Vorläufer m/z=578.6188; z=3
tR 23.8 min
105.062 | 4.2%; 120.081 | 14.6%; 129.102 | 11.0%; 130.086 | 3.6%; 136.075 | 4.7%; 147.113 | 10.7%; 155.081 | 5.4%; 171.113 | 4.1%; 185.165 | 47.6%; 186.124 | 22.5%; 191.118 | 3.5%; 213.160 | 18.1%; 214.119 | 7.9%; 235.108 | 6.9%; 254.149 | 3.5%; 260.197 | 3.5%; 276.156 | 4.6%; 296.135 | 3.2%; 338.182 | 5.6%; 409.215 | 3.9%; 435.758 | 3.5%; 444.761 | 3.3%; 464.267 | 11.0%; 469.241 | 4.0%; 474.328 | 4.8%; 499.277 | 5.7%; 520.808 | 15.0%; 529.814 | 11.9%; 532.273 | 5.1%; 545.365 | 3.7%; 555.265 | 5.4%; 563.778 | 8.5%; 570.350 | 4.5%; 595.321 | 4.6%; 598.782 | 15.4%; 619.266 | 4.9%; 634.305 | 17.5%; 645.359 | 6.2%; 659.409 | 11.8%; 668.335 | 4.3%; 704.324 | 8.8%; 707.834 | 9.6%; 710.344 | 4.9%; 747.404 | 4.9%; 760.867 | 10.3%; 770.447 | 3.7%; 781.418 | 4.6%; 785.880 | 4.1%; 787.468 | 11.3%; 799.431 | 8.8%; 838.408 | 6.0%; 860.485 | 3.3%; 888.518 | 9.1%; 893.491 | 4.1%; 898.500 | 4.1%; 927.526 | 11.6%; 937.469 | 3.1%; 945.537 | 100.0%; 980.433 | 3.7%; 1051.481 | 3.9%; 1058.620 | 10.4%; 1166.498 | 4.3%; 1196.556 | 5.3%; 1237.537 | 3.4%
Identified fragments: 147.113 -> y1 +K | 276.156 -> y2 +E | 980.433 -> y8 | 1051.481 -> y9 +A | 1166.498 -> y10 +D | 1237.537 -> y11 +A | 619.266 -> y11(2+) | 704.324 -> y13(2+) +GL | 760.867 -> y14(2+) +L | 214.119 -> b2 +NV | 129.102 -> y1-H2O | 130.086 -> y1-NH3 | 937.469 -> b10-H2O | 186.124 -> a2
Best match: NVLGLADANSKEMDEK (prob. 99%)
PTMs: none
Monoisotopic mass: 1732.8302 Da
Cleavages seen: 8 of 15
Protein: CTP synthase (pyrG, F0RH17)
Location: 397-412
Taxon: Cellulophaga lytica
Measured neutral mass: 1732.835 Da
Probable second peptide in the scan: VLGTQNATLLK [z=2] - 213.160 -> b2 | 260.197 -> y2 | 474.328 -> y4 | 545.365 -> y5 | 659.409 -> y6 | 787.468 -> y7 | 888.518 -> y8 | 898.500 -> b9 | 945.537 -> y9 | 1058.620 -> y10

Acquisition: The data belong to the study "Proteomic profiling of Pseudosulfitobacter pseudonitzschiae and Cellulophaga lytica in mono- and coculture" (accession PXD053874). Species in the dataset: Cellulophaga lytica and Pseudosulfitobacter pseudonitzschiae. Sample conditions: material: cells from agar colonies; medium: RMAR agar (1.2% agar). Digestion enzyme: trypsin. MS2 spectra: HCD, acquired on Orbitrap Exploris 480.